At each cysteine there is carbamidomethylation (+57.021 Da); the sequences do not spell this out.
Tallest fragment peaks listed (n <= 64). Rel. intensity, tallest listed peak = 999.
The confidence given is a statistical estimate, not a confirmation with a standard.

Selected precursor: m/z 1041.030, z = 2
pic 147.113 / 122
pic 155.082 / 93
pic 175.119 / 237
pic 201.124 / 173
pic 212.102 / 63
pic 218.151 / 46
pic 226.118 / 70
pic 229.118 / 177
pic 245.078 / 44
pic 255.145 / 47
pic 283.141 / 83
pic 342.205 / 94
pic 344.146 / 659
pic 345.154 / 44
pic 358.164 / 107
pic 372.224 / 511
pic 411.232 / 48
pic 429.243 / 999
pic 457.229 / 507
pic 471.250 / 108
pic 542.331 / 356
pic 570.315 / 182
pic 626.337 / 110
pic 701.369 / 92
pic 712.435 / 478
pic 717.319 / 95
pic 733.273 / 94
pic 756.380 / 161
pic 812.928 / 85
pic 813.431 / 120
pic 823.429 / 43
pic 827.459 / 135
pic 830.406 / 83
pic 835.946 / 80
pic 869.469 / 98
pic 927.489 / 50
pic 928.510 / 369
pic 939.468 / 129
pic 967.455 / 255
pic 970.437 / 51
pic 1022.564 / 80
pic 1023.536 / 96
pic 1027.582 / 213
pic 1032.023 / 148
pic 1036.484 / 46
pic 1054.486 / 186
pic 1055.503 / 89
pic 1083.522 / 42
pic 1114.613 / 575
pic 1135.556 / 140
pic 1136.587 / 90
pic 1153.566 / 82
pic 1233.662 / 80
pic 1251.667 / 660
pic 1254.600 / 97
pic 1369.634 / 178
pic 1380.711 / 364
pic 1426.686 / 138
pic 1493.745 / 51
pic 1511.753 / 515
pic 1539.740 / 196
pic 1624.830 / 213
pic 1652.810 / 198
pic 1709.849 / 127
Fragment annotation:
| m/z | ion |
|---|---|
| 147.11 | y1 |
| 155.08 | internal-GP |
| 201.12 | a2 |
| 212.10 | internal-GPG |
| 218.15 | y2 |
| 226.12 | internal-PGA |
| 229.12 | b2 |
| 245.08 | internal-ED |
| 283.14 | internal-GPGA |
| 342.21 | internal-DII |
| 344.15 | b3 |
| 358.16 | internal-EDI |
| 372.22 | y4 |
| 429.24 | y5 |
| 457.23 | b4 |
| 542.33 | y6 |
| 570.32 | b5 |
| 626.34 | y13++ |
| 712.44 | y8 |
| 756.38 | y15++ |
| 812.93 | y16++ |
| 813.43 | y16++ M+1 |
| 827.46 | y9 |
| 830.41 | b7 |
| 869.47 | y17++ |
| 928.51 | y10 |
| 967.46 | b8 |
| 1027.58 | y11 |
| 1032.02 | prec-H2O++ |
| 1036.48 | b9-H2O |
| 1054.49 | b9 |
| 1114.61 | y12 |
| 1135.56 | b10-H2O |
| 1153.57 | b10 |
| 1233.66 | y13-H2O |
| 1251.67 | y13 |
| 1254.60 | b11 |
| 1369.63 | b12 |
| 1380.71 | y14 |
| 1493.75 | y15-H2O |
| 1511.75 | y15 |
| 1539.74 | b14 |
| 1624.83 | y16 |
| 1652.81 | b15 |
| 1709.85 | b16 |
Proposed peptide: VEDIIMEHSVTDGLLGPGAK, probability 99%
Protein match: Tetraspanin-15 (TSPAN15, O95858) | Order not shown by the fragments: V1-E2, G13-L14, P17-G18

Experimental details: Sample: Homo sapiens. The proteins had been digested by trypsin. Fragmentation used: HCD.